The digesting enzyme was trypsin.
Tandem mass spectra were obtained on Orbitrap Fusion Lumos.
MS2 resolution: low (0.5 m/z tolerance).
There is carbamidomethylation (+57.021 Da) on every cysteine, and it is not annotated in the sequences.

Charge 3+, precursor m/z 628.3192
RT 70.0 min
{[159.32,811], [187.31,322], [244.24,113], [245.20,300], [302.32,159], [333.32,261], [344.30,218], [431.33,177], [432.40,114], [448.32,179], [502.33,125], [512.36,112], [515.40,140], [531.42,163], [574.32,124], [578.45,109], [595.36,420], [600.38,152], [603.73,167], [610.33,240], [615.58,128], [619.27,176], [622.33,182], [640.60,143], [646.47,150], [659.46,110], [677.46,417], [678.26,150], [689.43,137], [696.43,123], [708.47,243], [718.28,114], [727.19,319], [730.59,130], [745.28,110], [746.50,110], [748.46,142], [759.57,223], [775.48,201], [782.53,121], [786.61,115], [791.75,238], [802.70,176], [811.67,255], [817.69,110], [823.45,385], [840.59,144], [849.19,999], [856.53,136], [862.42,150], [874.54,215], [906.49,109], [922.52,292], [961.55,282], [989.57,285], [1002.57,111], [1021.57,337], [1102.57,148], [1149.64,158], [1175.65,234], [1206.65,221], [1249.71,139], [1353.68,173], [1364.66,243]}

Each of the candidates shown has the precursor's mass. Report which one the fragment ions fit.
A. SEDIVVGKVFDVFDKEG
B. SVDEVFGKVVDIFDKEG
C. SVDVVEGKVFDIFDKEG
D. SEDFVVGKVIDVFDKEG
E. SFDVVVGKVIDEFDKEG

Candidate B. Totals of matched b and y ions: 5 for A, 23 for B, 12 for C, 15 for D and 6 for E.

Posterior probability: 99%
Peak assignments:
y15++: 849.19
a2: 159.32
y5: 595.36
y12++ or b6: 677.46
y7: 823.45
y9: 1021.57
b2: 187.31
y13++: 727.19
y8: 922.52
b9: 961.55
y3: 333.32
y6: 708.47
y14++: 791.75
b11: 1175.65
y11: 1206.65
precursor-H2O+++: 622.33
y4: 448.32
y12: 1353.68
y11++ or b16+++: 603.73
b3: 302.32
y10: 1149.64
b8: 862.42
a5 or y9-H2O++: 502.33
b5-H2O: 512.36
b6-H2O: 659.46